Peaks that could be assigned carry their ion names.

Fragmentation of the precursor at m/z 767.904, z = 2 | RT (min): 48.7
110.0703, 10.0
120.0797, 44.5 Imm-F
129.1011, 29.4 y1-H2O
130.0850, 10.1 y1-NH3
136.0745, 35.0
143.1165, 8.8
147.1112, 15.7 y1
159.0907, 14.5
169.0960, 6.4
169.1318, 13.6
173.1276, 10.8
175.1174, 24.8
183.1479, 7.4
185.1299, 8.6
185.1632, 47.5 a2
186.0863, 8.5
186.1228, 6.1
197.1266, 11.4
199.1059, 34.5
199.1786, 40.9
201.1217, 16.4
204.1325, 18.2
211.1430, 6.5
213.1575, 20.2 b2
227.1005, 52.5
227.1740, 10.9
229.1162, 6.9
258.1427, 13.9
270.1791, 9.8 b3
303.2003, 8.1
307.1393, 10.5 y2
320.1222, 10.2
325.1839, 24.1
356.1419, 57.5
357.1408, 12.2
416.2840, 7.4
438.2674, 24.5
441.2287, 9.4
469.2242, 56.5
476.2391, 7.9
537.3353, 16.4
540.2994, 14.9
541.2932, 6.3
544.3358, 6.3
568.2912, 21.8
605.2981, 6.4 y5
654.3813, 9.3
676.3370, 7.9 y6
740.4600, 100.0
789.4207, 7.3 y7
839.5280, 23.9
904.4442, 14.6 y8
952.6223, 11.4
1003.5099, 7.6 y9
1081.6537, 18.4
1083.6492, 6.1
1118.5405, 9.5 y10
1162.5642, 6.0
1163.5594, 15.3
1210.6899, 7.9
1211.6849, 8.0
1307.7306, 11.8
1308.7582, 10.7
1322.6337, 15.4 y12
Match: IVGFDVDLANALC(cam)K 0.99
Mods: carbamidomethylation on C13; Calculated mass: 1533.7861 Da; Bonds covered: 10 of 13; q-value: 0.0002; Neutral mass: 1533.793 Da; Residues whose order the peaks leave open: I1-V2, N10-L12

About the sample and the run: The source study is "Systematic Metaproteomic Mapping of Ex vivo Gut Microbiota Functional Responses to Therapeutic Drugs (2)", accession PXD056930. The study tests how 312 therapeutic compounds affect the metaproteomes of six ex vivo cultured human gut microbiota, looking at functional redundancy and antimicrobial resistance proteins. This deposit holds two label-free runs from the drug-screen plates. Sample details: organism: human gut metagenome; material: feces (ex vivo cultured gut microbiota). The proteins had been digested by trypsin. Instrument and fragmentation method: Orbitrap Exploris 480, HCD.